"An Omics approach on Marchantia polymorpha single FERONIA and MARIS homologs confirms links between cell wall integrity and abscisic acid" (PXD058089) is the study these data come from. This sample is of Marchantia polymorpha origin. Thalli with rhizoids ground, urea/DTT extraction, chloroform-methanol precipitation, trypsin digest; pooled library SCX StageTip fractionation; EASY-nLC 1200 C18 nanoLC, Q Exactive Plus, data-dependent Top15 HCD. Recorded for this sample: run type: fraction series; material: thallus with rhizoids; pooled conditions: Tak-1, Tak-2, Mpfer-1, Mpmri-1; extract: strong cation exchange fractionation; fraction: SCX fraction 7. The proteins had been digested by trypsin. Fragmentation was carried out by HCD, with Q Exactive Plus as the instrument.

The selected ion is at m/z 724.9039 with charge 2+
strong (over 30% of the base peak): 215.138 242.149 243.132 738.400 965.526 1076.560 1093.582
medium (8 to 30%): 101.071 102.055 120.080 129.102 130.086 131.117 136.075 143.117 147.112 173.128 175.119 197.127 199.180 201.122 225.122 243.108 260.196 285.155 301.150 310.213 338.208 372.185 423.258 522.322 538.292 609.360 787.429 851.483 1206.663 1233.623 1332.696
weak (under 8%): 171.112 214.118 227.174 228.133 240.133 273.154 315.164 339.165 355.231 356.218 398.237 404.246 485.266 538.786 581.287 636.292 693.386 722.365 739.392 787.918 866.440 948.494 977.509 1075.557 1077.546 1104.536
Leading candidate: ELIQNLESVYLK
Confidence: 99%
PTMs: none
Precursor error: +0.7 ppm
Intensity explained: 72%
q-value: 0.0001
Order not fixed by the main ion series: E1-L2
Assignments: 147.112 (y1+), 260.196 (y2+), 423.258 (y3+), 522.322 (y4+), 609.360 (y5+), 738.400 (y6+), 851.483 (y7+), 965.526 (y8+), 1093.582 (y9+), 1206.663 (y10+), 243.132 (b2+), 356.218 (b3+), 129.102 (y1-H2O+), 130.086 (y1-NH3+), 948.494 (y8-NH3+), 1076.560 (y9-NH3+), 538.292 (y9-H2O++), 538.786 (y9-NH3++), 225.122 (b2-H2O+), 338.208 (b3-H2O+), 581.287 (b5-NH3+), 693.386 (b6-H2O+), 102.055 (a1+), 215.138 (a2+), 199.180 (int. LI-CO), 227.174 (int. LI), 228.133 (int. NL), 242.149 (int. IQ), 243.108 (int. QN), 355.231 (int. LIQ), 101.071 (imm. Q), 136.075 (imm. Y)
Another precursor seems to contribute: LSGGVAIIQVGAQTETELKEK (3+), giving 201.122 (b2+), 315.164 (b4+), 404.246 (y3+), 485.266 (b6+), 977.509 (y8+), 1233.623 (y11+), 1332.696 (y12+)